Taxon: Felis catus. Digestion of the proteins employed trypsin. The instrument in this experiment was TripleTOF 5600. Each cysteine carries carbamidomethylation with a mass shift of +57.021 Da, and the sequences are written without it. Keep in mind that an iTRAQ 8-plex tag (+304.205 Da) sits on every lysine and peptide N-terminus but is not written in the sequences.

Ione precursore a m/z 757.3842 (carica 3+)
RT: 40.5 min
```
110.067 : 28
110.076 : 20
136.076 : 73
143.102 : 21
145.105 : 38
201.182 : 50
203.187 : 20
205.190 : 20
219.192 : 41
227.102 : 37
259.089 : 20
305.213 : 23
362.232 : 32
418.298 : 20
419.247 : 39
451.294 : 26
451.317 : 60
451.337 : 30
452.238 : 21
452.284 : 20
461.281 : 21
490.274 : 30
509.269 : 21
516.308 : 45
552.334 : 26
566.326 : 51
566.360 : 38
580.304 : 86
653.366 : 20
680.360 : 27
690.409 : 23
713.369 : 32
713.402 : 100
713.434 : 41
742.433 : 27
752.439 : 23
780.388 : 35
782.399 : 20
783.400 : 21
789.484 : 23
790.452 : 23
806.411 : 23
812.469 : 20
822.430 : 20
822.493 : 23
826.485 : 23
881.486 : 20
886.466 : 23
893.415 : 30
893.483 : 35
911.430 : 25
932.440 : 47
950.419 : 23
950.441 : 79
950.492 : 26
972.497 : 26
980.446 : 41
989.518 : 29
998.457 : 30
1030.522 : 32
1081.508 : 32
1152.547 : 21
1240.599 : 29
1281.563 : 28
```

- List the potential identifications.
  M[Oxidation]GAPESGMAEYLFDK - 0.90

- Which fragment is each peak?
  136.076 = Y immonium; 305.213 = whole tag; 451.317 = y1; 509.269 = b2; 516.308 = b3-CH4SO; 580.304 = b3; 680.360 = y9-H2O^2; 713.402 = y3; 806.411 = b5; 826.485 = y4; 932.440 = b7-H2O; 950.441 = b7; 1081.508 = b8; 1152.547 = b9; 1281.563 = b10

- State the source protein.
  Ferritin (FTH1, A0ABI7ZXD6), residues 159 to 173.

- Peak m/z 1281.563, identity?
  The peak at m/z 1281.563 comes from b10, that is, the first 10 residues (MGAPESGMAE), charge 1+.

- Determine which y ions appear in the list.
  y1, y3 and y4.

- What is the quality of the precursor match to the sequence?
  Calculated m/z: 757.3813; error: +3.9 ppm.